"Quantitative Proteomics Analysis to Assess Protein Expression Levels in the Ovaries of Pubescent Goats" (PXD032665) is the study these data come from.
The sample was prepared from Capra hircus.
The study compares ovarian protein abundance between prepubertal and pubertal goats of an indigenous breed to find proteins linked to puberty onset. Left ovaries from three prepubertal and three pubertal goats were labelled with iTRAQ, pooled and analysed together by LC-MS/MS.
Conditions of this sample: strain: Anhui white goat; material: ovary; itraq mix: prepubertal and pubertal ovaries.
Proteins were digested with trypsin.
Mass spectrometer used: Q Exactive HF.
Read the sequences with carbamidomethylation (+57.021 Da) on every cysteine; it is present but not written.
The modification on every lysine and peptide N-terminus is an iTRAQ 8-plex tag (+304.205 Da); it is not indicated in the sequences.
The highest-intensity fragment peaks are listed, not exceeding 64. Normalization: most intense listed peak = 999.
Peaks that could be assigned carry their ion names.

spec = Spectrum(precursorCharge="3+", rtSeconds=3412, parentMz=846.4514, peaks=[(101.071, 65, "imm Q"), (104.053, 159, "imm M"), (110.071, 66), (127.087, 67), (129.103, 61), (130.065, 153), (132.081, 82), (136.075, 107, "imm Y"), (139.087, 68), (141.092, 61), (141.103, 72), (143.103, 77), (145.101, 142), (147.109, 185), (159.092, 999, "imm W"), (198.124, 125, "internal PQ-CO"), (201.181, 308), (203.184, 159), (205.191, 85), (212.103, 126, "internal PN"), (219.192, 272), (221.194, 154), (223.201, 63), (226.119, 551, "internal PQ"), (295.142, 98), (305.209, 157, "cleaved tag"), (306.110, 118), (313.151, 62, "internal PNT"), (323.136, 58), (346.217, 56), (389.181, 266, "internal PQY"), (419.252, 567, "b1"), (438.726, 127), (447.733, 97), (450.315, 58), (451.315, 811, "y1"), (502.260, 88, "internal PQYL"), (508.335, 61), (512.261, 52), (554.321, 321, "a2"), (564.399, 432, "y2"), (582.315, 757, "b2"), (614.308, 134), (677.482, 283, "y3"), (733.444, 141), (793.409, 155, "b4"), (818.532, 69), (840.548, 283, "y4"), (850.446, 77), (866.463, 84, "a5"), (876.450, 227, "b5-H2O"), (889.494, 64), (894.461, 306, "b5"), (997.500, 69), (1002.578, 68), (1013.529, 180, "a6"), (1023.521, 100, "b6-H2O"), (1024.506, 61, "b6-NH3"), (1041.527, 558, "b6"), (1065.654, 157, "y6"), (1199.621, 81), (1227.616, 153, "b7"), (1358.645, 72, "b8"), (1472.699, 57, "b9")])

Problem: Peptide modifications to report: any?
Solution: The answer is no.

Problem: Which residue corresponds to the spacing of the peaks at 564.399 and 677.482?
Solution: That is a gap of 113.083, so it matches leucine or isoleucine (L/I) (residue mass 113.084).

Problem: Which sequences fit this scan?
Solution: NYPNTFWMNPQYLIK 99%

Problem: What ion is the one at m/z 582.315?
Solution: m/z 582.315 is identified as b2, representing the first 2 residues (NY), charge 1+.

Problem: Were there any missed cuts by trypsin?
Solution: The peptide contains none.

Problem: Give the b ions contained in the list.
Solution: b1, b2, b4, b5, b6, b7, b8 and b9.